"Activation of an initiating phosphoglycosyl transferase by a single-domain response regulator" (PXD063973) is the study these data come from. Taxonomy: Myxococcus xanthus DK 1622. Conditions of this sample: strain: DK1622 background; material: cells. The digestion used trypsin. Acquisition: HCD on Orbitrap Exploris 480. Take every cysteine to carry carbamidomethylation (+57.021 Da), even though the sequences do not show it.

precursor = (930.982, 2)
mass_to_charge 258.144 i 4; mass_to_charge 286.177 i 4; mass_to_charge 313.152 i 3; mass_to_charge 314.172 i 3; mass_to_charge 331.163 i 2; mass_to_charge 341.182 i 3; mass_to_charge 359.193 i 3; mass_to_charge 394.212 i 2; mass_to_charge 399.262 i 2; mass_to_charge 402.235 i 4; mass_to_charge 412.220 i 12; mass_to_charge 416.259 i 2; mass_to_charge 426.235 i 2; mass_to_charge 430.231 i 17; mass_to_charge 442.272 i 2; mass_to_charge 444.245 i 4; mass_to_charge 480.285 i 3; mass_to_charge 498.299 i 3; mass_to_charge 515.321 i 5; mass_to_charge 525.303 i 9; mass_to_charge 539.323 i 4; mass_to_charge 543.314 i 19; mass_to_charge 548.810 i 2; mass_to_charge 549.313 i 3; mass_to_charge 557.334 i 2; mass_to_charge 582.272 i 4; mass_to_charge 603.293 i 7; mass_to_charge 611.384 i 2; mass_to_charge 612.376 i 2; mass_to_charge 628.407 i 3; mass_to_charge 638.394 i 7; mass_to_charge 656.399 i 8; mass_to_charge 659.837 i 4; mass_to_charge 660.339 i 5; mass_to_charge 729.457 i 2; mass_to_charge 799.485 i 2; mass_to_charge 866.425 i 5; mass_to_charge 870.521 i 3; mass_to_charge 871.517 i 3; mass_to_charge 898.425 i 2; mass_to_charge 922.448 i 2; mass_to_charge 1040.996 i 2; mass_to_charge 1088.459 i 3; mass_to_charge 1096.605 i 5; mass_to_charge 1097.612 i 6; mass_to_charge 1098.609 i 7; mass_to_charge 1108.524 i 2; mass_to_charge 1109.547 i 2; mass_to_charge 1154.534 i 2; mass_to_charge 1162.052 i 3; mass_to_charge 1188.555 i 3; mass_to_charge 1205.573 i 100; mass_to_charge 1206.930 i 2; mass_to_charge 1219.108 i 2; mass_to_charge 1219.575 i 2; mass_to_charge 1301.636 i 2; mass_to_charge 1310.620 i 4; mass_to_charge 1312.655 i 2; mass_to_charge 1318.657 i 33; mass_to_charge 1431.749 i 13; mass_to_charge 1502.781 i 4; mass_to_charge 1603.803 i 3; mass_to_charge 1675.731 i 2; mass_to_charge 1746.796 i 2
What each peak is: [(582.272, "y4"), (866.425, "y7"), (1108.524, "y9"), (1205.573, "y10"), (603.293, "y10 2+"), (1318.657, "y11"), (659.837, "y11 2+"), (1431.749, "y12"), (1502.781, "y13"), (258.144, "b3"), (359.193, "b4"), (430.231, "b5"), (543.314, "b6"), (656.399, "b7"), (1188.555, "y10-NH3"), (1301.636, "y11-NH3"), (341.182, "b4-H2O"), (412.220, "b5-H2O"), (525.303, "b6-H2O"), (638.394, "b7-H2O"), (402.235, "a5"), (515.321, "a6"), (628.407, "a7"), (286.177, "int(TAI)"), (399.262, "int(TAIL)"), (660.339, "y11 2+ 13C")]
Top hit: TGVTAILPNQGNIFMER, confident
Modified residues: none
Elemental formula: C81H133N23O25S
Bond coverage: 8 of 16
Protein: D-aminopeptidase (dmpA, Q1D4Z9)
Neutral mass: 1859.949 Da
Stretches of unproven order: T1-V3, N9-Q10, G11-I13, F14-R17
Apparently also in the isolation window: AIEVDPTEAEAHRDAALCQLELGEPEAAAQLLQR (4+, m/z 929.46): b3 314.172, y3 416.259, y7 799.485, y8 870.521, y10 1096.605